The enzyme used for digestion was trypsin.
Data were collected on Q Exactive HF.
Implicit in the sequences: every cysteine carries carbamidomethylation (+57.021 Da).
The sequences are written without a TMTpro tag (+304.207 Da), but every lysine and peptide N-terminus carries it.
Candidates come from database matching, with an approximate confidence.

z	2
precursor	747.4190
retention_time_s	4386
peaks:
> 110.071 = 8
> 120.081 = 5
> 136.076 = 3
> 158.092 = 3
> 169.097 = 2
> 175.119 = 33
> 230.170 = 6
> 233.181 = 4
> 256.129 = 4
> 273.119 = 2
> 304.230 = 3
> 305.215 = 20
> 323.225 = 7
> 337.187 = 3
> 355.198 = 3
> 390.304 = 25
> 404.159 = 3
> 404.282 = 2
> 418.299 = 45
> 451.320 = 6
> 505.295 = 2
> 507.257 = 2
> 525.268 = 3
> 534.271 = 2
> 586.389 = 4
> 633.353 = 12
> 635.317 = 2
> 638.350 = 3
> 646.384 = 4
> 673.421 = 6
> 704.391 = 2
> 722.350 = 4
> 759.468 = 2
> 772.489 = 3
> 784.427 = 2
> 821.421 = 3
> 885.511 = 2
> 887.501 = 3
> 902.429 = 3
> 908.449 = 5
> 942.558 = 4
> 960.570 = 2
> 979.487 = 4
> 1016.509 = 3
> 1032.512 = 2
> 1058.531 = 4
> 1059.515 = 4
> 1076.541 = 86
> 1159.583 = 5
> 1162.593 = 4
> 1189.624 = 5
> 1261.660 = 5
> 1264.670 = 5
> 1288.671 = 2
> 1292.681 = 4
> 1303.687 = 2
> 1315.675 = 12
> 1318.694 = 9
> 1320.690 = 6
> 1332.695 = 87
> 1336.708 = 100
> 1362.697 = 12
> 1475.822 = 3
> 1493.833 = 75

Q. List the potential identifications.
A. LPASVSTIMDR, confident, 99%

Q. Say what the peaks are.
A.
158.092 y1-NH3
175.119 y1
256.129 internal PAS
273.119 y2-NH3
305.215 cleaved tag
355.198 internal PASV
390.304 a1
404.159 y3-NH3
418.299 b1
534.271 y4
586.389 b3
635.317 y5
673.421 b4
722.350 y6
772.489 b5
821.421 y7
908.449 y8
942.558 b7-H2O
960.570 b7
979.487 y9
1058.531 y10-H2O
1059.515 y10-NH3
1076.541 y10
1493.833 parent

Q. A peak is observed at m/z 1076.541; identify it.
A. m/z 1076.541 corresponds to y10, i.e. the last 10 residues (PASVSTIMDR), charge 1+.

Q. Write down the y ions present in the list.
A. y1, y4, y5, y6, y7, y8, y9 and y10.